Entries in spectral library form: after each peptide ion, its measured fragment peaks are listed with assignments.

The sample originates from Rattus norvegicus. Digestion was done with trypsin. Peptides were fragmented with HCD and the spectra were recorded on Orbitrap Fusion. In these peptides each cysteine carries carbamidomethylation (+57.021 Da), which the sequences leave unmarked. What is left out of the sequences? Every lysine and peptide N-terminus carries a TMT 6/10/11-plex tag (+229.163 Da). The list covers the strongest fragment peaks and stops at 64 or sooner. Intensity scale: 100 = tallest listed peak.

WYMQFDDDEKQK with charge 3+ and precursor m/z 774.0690
136.0755	5	imm Y
159.1330	3	?
173.1494	7	?
175.1188	5	?
175.1561	5	?
176.1595	9	?
186.1528	6	?
188.1594	11	?
213.0871	2	?
219.1127	3	?
229.0973	3	?
230.1286	3	?
230.1700	100	intact tag
258.1234	3	?
267.1159	3	?
317.2024	4	?
322.1555	2	?
376.2764	17	y1
376.7390	4	?
388.2549	15	a1
390.7357	2	?
416.2499	22	b1
431.2995	4	y3++
436.2758	4	?
441.2600	11	?
445.2613	3	?
455.2580	14	?
487.3086	5	y2-NH3
495.8218	11	y4++
497.8028	5	?
504.3344	8	y2
511.8008	6	?
523.3451	7	?
551.3187	5	a2
553.3347	5	y5++
559.3425	3	?
579.3133	15	b2
610.8483	4	y6++
617.8400	5	?
618.3409	6	?
622.8110	2	?
670.4135	7	?
682.3582	3	a3
689.3596	4	?
696.3820	3	?
703.4664	3	?
710.3494	4	b3
710.8808	4	?
723.3901	3	?
727.3831	3	?
741.8958	2	y8++
751.3809	3	?
802.4406	3	?
807.4736	3	?
808.4753	3	?
833.5091	3	?
838.4115	6	b4
871.9478	2	?
990.6362	3	y4
1076.5426	3	?
1082.5413	3	?
1086.5891	6	?
1100.5088	3	b6
1298.6705	5	?
P(correct): 99%

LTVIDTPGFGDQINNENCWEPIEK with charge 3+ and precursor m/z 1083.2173
120.0805	11	imm F
155.0812	7	int(PG)
159.0914	5	imm W
173.1493	3	?
183.1489	7	?
197.1282	4	?
212.0663	4	?
226.0820	4	?
229.0929	3	int(NN)
230.1699	52	intact tag
244.0924	7	int(DQ)
274.1548	4	?
275.0805	6	int(NC)
301.1140	3	int(GDQ)
302.1498	4	int(PGF)
315.2592	10	a1
319.1221	6	int(CW-CO)
341.1089	4	?
343.2543	24	b1
347.1172	3	int(CW)
358.1358	6	int(NNE)
359.1713	5	int(PGFG)
376.2760	37	y1
400.2758	6	?
416.3073	3	a2
426.2917	4	b2-H2O
428.1926	6	?
444.3020	41	b2
462.2921	3	?
474.1980	16	int(PGFGD)
487.3078	6	y2-H2O
491.2246	7	?
499.3443	5	?
505.3185	36	y2
515.3755	13	a3
525.3602	8	b3-H2O
543.3705	49	b3
602.2567	8	int(PGFGDQ)
618.4025	10	y3
628.4595	4	a4
656.4545	27	b4
673.4811	3	?
678.3332	3	?
687.3463	3	?
697.4446	4	y4-H2O
699.4966	3	?
714.4524	3	?
715.4551	100	y4
770.4788	3	?
771.4813	90	b5
826.4872	10	y5-H2O
828.5022	6	?
828.5445	3	?
844.4975	11	y5
844.5435	3	?
854.5183	8	b6-H2O
872.5288	36	b6
878.4124	3	?
1026.6022	12	b8
1030.5764	7	y6
1145.6758	3	a9
1173.6720	4	b9
1190.6053	3	y7
1345.7200	5	b11
P(correct): 99%

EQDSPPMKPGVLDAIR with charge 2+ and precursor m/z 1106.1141
125.5620	5	?
134.7011	5	?
135.2090	4	?
136.0755	4	?
138.0549	19	?
139.5740	4	?
144.1694	4	?
146.1717	4	?
152.1826	4	?
152.3867	5	?
157.0599	4	?
157.1333	6	?
159.5950	4	?
162.7281	5	?
175.1188	32	y1
186.1529	5	?
188.1598	5	?
201.0115	5	?
215.3469	5	?
217.5246	5	?
230.1701	100	intact tag
230.1768	8	?
233.1176	5	?
247.4675	6	?
248.1806	7	?
254.1494	6	int(PGV)
291.2610	5	?
303.7332	6	?
331.2185	26	a1
359.2135	24	b1
359.2404	54	y3
412.5596	6	?
436.2548	7	?
462.0041	8	?
474.2688	10	y4
487.2722	15	b2
530.3138	11	?
562.6007	6	?
602.2990	73	b3
661.3364	9	a4
662.4728	6	?
681.5024	6	?
683.4138	12	int(PPMK)
686.3738	8	b8++
689.3314	13	b4
743.4406	6	y7
756.3865	5	?
763.4109	10	b10++
770.4431	7	?
813.4169	7	?
840.4937	17	y8
1031.5115	6	?
1425.8462	6	y11
1506.9327	10	?
1522.8966	13	y12
1609.9349	9	y13
P(correct): 99%